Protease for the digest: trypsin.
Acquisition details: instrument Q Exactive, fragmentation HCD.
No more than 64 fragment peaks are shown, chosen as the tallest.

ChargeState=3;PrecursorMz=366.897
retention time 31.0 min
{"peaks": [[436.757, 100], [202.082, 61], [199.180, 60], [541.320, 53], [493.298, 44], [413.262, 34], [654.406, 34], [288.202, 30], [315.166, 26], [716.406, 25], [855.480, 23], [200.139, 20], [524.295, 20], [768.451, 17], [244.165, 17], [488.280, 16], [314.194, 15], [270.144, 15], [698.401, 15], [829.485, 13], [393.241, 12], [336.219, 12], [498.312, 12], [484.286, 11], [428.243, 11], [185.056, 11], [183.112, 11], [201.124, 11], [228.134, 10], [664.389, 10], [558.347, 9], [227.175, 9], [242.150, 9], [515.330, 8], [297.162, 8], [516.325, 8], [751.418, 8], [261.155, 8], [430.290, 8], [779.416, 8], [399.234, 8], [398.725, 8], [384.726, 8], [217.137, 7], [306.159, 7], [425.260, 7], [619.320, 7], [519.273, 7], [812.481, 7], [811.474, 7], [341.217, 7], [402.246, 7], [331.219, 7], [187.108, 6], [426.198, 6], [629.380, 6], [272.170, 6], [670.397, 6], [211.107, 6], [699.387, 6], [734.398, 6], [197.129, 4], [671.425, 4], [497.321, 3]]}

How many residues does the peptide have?
It has 9 residues.

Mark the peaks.
331.219 (y2 +RR), 430.290 (y3 +V), 558.347 (y4 +Q), 671.425 (y5 +L), 336.219 (y5++), 393.241 (y6++ +N), 436.757 (y7++ +S), 493.298 (y8++ +L), 227.175 (b2 +LL), 314.194 (y2-NH3), 413.262 (y3-NH3), 541.320 (y4-NH3), 654.406 (y5-NH3), 384.726 (y6-NH3++), 855.480 (y7-NH3), 199.180 (a2), 183.112 (internal LS-H2O), 200.139 (internal NL-CO), 201.124 (internal LS), 202.082 (internal SN), 228.134 (internal NL), 242.150 (internal LQ), 315.166 (internal LSN), 341.217 (internal LQV), 497.321 (internal LQVR)

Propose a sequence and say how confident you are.
LLSNLQVRR
Probability correct: 0.99
Other possibilities: none found

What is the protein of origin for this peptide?
40S ribosomal protein S3 (LMXM_15_0950, E9AQ94), residues 108 to 116.

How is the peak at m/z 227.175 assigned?
The peak at m/z 227.175 is b2: the first 2 residues (LL), charge 1+.